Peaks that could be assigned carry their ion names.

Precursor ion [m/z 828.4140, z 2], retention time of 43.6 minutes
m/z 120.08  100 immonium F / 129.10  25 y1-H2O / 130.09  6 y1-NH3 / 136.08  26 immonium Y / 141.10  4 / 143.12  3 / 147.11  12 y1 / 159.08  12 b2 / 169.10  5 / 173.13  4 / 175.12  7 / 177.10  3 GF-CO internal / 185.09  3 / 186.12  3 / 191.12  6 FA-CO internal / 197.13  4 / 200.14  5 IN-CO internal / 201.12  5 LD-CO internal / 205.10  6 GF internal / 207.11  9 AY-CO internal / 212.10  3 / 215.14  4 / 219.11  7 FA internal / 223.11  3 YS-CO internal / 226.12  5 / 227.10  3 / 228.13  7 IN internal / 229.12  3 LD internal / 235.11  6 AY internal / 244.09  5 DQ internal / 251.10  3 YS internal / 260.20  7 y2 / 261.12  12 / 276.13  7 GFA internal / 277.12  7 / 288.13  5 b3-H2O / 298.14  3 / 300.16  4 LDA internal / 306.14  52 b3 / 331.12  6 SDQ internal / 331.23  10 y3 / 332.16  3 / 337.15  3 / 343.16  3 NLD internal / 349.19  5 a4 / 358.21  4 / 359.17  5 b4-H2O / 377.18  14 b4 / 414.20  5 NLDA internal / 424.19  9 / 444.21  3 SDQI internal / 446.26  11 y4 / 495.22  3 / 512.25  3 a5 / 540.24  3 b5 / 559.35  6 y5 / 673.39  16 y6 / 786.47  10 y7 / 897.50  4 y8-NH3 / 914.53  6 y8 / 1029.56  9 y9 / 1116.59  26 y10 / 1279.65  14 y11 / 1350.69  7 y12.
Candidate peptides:
* TGFAYSDQINLDALK: 99%
Modified residues: none
Elemental formula: C74H114N18O25
Precursor error: -4.1 ppm
Backbone bonds with an ion: 13 of 14
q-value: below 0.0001
Taxon: Aliivibrio salmonicida
Residues the ladder does not order: T1-G2

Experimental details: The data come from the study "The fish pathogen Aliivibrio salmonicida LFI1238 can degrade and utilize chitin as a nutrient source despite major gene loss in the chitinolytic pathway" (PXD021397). Sample origin: Aliivibrio salmonicida LFI1238. The sample: strain: LFI1238; medium: minimal medium with 1% beta-chitin as sole carbon source; time: mid-exponential phase. Enzyme: trypsin. Mass spectrometer Q Exactive, fragmentation HCD.